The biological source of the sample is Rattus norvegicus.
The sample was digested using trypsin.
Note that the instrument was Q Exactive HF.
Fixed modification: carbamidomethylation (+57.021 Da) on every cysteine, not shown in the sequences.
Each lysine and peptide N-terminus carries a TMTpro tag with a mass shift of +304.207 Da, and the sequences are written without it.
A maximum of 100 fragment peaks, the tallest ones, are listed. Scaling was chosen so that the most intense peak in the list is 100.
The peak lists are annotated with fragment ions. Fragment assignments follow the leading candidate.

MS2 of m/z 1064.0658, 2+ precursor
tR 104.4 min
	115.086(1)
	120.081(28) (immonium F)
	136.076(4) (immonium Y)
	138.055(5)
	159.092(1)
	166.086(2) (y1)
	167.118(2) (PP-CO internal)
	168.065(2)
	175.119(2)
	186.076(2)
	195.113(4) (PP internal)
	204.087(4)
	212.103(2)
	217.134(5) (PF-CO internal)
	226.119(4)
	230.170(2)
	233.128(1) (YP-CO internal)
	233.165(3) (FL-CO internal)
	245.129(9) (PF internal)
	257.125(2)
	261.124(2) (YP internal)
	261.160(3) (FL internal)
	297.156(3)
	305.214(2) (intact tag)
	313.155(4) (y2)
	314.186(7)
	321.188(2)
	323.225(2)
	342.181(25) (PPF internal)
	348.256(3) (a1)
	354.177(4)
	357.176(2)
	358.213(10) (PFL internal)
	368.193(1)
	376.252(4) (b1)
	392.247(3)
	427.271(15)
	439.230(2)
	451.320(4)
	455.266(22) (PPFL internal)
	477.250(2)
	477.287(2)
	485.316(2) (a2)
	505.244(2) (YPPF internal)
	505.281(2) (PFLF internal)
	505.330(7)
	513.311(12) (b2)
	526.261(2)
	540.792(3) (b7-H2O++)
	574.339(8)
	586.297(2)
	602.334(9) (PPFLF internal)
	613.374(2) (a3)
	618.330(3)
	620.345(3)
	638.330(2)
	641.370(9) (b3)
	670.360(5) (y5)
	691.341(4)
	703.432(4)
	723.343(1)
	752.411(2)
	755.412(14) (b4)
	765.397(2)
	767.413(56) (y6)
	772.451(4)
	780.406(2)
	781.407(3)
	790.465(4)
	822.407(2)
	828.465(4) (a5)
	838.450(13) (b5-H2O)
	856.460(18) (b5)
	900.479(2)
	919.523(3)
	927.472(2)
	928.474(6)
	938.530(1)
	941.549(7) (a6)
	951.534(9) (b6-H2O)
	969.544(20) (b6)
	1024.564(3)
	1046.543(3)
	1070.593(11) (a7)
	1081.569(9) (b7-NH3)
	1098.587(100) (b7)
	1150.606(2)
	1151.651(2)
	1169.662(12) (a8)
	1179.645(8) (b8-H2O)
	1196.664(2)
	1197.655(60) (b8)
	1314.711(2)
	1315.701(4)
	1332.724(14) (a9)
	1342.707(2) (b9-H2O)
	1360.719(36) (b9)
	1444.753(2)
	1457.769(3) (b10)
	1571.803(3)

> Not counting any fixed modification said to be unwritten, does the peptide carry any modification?
The answer is no.

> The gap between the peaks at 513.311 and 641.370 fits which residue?
The spacing of 128.059 matches glutamine (Q), whose residue mass is 128.059.

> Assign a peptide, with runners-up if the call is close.
AHQNTLEVYPPFLFF (almost certain, 99%)

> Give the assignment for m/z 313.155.
The ion observed at m/z 313.155 is y2. It represents the last 2 residues (FF), charge 1+.

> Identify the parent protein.
Microsomal glutathione S-transferase 3 (Mgst3, D4ADS4), residues 129 to 143; it is shared, with other genes numbering 1.

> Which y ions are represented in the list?
y1, y2, y5 and y6.